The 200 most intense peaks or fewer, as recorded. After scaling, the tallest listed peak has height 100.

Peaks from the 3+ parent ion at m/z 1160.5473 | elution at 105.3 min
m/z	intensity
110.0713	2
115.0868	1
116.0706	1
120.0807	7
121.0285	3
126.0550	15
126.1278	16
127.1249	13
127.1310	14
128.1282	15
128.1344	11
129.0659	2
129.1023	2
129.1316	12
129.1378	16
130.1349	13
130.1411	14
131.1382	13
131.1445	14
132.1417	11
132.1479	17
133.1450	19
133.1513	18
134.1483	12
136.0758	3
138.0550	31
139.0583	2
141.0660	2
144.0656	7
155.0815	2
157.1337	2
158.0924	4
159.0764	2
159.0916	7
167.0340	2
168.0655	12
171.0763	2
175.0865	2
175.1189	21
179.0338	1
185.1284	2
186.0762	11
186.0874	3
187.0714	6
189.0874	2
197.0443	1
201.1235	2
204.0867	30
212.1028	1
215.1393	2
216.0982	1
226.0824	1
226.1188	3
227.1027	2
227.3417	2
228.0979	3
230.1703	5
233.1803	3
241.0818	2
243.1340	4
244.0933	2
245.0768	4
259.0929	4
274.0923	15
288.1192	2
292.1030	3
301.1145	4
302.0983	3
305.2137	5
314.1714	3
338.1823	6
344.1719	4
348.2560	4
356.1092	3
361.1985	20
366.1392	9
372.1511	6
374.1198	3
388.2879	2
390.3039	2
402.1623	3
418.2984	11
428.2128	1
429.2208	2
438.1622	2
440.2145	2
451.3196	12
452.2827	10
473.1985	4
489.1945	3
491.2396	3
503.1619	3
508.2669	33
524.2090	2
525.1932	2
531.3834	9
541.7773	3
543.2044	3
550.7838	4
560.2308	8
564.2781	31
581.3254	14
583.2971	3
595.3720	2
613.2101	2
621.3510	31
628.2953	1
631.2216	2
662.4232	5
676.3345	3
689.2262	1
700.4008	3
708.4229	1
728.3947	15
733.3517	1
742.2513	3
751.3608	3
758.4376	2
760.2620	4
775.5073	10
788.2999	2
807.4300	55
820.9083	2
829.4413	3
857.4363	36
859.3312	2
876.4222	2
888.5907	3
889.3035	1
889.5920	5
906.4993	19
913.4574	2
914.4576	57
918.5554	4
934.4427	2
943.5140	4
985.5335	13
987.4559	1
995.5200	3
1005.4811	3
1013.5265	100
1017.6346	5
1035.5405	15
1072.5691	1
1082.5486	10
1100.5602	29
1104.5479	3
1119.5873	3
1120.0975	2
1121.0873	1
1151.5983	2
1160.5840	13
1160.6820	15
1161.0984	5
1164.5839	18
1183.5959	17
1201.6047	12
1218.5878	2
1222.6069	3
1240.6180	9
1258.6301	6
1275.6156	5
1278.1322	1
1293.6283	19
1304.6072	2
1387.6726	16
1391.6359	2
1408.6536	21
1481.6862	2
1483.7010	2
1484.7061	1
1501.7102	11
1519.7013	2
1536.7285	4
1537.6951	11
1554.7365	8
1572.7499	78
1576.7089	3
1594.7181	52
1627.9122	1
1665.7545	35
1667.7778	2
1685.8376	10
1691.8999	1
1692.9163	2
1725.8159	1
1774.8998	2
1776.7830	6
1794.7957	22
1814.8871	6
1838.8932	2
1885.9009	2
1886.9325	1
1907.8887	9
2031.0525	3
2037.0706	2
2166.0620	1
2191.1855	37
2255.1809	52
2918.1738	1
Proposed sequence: [TMTpro]-FEFEGVSTGENALEAGEDEEEVWLFWR
Assignment confidence: very high
Theoretical neutral mass: 3478.6166 Da; Explained intensity: 69%; Bonds covered: 26 of 26; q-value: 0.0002; Source protein: Inositol 1,4,5-trisphosphate-gated calcium channel ITPR1 (Itpr1, P29994); Residues: 675-701; Species: Rattus norvegicus; Observed mass: 3478.620 Da; Order not shown by the fragments: none
Explained peaks: Imm-F 120.08 | reporter 126.13 | reporter 127.12 | reporter 127.13 | reporter 128.13 | reporter 128.13 | internal AG 129.07 | reporter 129.13 | reporter 129.14 | reporter 130.13 | reporter 130.14 | reporter 131.14 | reporter 131.14 | reporter 132.14 | reporter 132.15 | reporter 133.15 | reporter 133.15 | reporter 134.15 | internal TG-H2O 141.07 | internal AL-CO 157.13 | y1-NH3 158.09 | internal TG 159.08 | Imm-W 159.09 | internal ST-H2O 171.08 | y1 175.12 | internal AL 185.13 | internal NA 186.09 | internal EG 187.07 | internal ST 189.09 | internal LE-CO 215.14 | internal EN-CO 216.10 | internal EN-H2O 226.08 | internal EE-H2O 241.08 | internal LE 243.13 | internal EN 244.09 | internal ED 245.08 | internal EE 259.09 | internal TGE 288.12 | internal GEN 301.11 | internal GED 302.10 | whole tag 305.21 | internal ALE 314.17 | y2-NH3 344.17 | internal EDE-H2O 356.11 | y2 361.20 | internal GENA 372.15 | internal EDE 374.12 | internal TGEN 402.16 | internal ENAL 428.21 | b1 452.28 | y3-NH3 491.24 | internal EDEE 503.16 | y3 508.27 | b2 581.33 | y4 621.35 | a3 700.40 | b3 728.39 | y5 807.43 | a4 829.44 | b4 857.44 | y6 906.50 | b5 914.46 | a6 985.53 | b6-H2O 995.52 | b6 1013.53 | y7 1035.54 | a7 1072.57 | b7-H2O 1082.55 | b7 1100.56 | y8 1164.58 | b8-H2O 1183.60 | b8 1201.60 | b9-H2O 1240.62 | b9 1258.63 | y9-H2O 1275.62 | y9 1293.63 | b10 1387.67 | y10-NH3 1391.64 | y10 1408.65 | b11-H2O 1483.70 | b11-H2O iso1 1484.71 | b11 1501.71 | y11 1537.70 | b12-H2O 1554.74 | b12 1572.75 | y12-H2O 1576.71 | y12 1594.72 | y13 1665.75 | b13 1685.84 | y14-H2O 1776.78 | y14 1794.80 | b14 1814.89 | b15 1885.90 | y15 1907.89

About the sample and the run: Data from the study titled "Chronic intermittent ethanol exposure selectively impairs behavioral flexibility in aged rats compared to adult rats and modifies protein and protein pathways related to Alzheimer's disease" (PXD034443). The specimen is from Rattus norvegicus. Sample conditions: material: hippocampus; time: young adult (8 weeks old at start); tmt mix: ethanol gavage and water gavage rats; fraction: 17. Enzymatic digestion was performed using trypsin. Instrument = Q Exactive HF.